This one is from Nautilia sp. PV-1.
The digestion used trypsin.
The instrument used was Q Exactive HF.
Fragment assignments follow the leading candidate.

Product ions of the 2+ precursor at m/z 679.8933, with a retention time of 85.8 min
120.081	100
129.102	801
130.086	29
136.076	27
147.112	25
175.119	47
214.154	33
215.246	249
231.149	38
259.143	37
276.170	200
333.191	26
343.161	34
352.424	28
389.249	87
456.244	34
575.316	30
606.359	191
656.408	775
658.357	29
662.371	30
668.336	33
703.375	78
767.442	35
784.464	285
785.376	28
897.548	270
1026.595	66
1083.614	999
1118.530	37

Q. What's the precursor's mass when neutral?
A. Evaluating 2 × (m/z − 1.00728) gives 1357.772 Da.

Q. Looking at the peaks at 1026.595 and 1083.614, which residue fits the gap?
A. Taking the difference yields 57.019, in agreement with glycine (G), residue mass 57.021.

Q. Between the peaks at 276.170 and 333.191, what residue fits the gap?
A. The gap is 57.021, which matches glycine (G), residue mass 57.021.

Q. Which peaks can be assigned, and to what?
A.
y1 +R	175.12
y3 +TL	389.25
y6 +PGI	656.41
y7 +Q	784.46
y8 +L	897.55
y9 +E	1026.60
y10 +G	1083.61
y11^2 +K	606.36
b2 +FK	276.17
b3 +G	333.19
b5 +EL	575.32
b6 +Q	703.38
y7-NH3	767.44
b2-NH3	259.14
immonium F	120.08

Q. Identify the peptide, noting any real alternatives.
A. FKGELQPGITLR, almost certain